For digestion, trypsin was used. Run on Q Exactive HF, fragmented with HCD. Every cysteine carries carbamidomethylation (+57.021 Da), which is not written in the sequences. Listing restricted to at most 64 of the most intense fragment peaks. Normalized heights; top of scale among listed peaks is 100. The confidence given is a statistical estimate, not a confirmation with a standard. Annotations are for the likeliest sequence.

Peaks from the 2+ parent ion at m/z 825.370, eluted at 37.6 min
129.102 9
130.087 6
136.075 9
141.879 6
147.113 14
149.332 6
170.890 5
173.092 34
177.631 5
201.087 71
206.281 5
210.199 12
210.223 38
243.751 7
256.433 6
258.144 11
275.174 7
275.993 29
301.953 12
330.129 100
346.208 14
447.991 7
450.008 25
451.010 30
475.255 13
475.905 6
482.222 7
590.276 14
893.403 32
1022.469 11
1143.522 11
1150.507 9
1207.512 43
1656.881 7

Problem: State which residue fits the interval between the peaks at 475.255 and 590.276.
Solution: Measured gap 115.021 versus residue mass 115.027: a match to aspartate (D).

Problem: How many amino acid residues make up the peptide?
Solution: Length: 15 residues.

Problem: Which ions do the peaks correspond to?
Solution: 147.113 [y1 +K], 275.174 [y2 +Q], 346.208 [y3 +A], 475.255 [y4 +E], 590.276 [y5 +D], 893.403 [y8 +GM[Oxidation]V], 1150.507 [y10 +EQ], 201.087 [b2 +AE], 330.129 [b3 +E], 129.102 [y1-H2O], 130.087 [y1-NH3], 258.144 [y2-NH3], 1143.522 [y11-CH4SO], 482.222 [b5-H2O], 173.092 [a2]

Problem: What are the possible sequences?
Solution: AEELGEQGM[Oxidation]VDEAQK
Estimated confidence: 0.99

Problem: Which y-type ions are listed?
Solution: y1, y2, y3, y4, y5, y8 and y10.

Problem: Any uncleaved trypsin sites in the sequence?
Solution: Zero missed sites.